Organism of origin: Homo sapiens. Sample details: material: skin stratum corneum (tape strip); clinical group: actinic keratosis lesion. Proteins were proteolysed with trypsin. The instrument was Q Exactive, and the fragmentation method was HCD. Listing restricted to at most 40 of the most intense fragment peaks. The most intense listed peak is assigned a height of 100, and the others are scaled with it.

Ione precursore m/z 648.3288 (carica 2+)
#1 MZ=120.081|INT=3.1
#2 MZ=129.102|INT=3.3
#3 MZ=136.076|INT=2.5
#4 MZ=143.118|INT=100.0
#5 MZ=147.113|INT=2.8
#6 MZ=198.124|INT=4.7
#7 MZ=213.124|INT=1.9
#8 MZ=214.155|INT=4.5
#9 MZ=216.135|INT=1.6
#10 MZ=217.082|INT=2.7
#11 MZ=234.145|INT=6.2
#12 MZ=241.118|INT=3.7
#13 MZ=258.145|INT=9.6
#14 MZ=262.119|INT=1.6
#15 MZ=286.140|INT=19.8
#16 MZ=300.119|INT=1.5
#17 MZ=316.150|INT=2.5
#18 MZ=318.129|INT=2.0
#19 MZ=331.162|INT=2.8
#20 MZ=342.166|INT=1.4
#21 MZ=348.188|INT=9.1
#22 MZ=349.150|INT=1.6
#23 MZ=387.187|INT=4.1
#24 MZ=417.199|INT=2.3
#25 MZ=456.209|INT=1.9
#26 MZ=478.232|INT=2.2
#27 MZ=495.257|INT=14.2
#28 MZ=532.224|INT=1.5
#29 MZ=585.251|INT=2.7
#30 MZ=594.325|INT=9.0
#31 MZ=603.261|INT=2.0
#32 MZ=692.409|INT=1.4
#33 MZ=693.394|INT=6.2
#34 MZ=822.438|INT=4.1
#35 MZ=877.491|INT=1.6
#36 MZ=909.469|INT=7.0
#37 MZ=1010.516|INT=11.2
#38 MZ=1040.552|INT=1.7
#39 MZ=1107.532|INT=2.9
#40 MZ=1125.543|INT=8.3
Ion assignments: 147.113 (y1); 234.145 (y2); 348.188 (y3); 495.257 (y4); 594.325 (y5); 693.394 (y6); 822.438 (y7); 909.469 (y8); 1010.516 (y9); 1125.543 (y10); 286.140 (b2); 387.187 (b3); 603.261 (b5); 129.102 (y1-H2O); 216.135 (y2-H2O); 331.162 (y3-NH3); 478.232 (y4-NH3); 1107.532 (y10-H2O); 456.209 (b4-H2O); 585.251 (b5-H2O); 143.118 (a1); 258.145 (a2); 217.082 (int DT); 262.119 (int FN); 300.119 (int TSE-H2O); 316.150 (int SEV); 318.129 (int TSE); 349.150 (int FNS); 417.199 (int TSEV); 120.081 (F immonium)
Top hit: (cam)-LDTSEVVFNSK - 90%
Calculated monoisotopic mass: 1294.6405 Da
Share of listed intensity explained: 91%
Taxon: Homo sapiens
Neutral mass: 1294.643 Da
Residues the ladder does not order: none